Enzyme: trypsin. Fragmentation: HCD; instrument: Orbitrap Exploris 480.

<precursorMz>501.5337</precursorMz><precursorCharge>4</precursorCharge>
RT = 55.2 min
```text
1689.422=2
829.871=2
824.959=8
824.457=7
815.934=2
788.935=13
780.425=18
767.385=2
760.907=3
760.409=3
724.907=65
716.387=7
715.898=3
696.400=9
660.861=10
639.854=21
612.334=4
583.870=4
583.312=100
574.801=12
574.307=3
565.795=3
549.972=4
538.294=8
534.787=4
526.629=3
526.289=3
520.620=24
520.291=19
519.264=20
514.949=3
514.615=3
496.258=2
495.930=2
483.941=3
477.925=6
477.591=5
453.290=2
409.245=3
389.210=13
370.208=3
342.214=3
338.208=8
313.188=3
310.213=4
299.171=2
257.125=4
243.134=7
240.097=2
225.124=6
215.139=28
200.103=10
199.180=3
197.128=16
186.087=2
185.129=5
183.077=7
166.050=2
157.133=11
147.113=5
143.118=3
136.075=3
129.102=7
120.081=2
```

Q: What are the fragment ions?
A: 147.11 -> y1 +K, 534.79 -> y8++, 583.31 -> y9++ +P, 389.21 -> y9+++, 639.85 -> y10++ +L, 696.40 -> y11++ +L, 724.91 -> y12++ +G, 788.94 -> y13++ +Q, 526.29 -> y13+++, 824.46 -> y14++ +A, 549.97 -> y14+++, 243.13 -> b2 +EL, 612.33 -> b6, 129.10 -> y1-H2O, 767.39 -> y6-NH3, 574.31 -> y9-H2O++, 574.80 -> y9-NH3++, 715.90 -> y12-H2O++, 716.39 -> y12-NH3++, 780.43 -> y13-NH3++, 815.93 -> y14-NH3++, 225.12 -> b2-H2O, 338.21 -> b3-H2O, 409.25 -> b4-H2O, 215.14 -> a2, 157.13 -> internal LA-CO, 185.13 -> internal LA, 186.09 -> internal QG, 200.10 -> internal AQ, 257.13 -> internal AQG, 299.17 -> internal QGL, 313.19 -> internal LAQ, 370.21 -> internal LAQG, 824.96 -> y14++ M+1

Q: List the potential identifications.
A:
1. ELLAQGLLPQRQHERSK [99%]

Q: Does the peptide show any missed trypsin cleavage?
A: The enzyme failed to cut after R11 and R15, giving a count of 2.

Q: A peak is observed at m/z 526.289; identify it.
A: The ion observed at m/z 526.289 is y13+++. It represents the last 13 residues (QGLLPQRQHERSK), charge 3+.

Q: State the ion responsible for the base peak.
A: Identity of m/z 583.312: y9++ - the last 9 residues (PQRQHERSK), charge 2+.